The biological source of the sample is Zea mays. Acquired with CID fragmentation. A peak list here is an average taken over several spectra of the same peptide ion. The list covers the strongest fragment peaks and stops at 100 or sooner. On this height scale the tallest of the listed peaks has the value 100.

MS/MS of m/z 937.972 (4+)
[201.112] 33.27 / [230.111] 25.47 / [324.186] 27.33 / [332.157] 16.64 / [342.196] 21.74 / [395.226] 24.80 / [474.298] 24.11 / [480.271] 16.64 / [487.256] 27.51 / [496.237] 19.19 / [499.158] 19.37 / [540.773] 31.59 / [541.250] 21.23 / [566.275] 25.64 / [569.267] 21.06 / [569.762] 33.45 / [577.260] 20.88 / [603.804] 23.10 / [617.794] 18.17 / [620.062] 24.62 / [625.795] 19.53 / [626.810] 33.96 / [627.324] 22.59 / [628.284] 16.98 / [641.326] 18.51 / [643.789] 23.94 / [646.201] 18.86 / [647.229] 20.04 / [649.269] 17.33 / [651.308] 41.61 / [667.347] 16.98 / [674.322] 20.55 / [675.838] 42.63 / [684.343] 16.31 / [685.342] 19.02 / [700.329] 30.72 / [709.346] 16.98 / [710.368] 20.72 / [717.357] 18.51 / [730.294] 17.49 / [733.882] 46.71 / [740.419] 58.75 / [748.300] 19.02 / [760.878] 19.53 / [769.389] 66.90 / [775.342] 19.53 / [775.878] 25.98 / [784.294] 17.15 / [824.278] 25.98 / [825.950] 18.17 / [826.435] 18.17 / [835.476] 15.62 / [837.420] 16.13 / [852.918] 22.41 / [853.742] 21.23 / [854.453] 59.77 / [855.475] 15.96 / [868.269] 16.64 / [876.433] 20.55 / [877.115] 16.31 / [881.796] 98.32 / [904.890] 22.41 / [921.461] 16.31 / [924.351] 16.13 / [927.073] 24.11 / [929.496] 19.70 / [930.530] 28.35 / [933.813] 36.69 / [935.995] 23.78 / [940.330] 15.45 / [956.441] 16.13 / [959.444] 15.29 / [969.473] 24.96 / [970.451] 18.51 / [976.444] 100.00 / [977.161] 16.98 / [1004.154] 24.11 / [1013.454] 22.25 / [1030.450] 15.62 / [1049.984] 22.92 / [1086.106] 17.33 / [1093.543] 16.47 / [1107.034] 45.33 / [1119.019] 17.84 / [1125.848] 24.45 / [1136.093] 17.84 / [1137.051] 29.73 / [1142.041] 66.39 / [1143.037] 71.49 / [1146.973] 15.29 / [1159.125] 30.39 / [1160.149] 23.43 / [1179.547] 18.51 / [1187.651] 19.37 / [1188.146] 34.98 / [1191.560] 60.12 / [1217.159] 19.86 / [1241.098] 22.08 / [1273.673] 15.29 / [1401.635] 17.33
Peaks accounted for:
b3-H2O 324.186
int(FPS) 332.157
b3 342.196
b6 627.324
y17^3 651.308
y5 685.342
y18^3 700.329
b7 740.419
b8-NH3 837.420
b8 854.453
y17^2 976.444
y18^2 1049.984
y30^3 1093.543
y20^2 1142.041
y32^3 1179.547
y21^2 1191.560
y22^2 1241.098
Matches:
1) VLEEGVLNPESTVVAIFPSPMHYAGPTEVQW(ox)HAK [medium]
2) VLEEGVLNPESTVVAIFPSPM(ox)HYAGPTEVQWHAK [very low]
The site of the modification is ambiguous.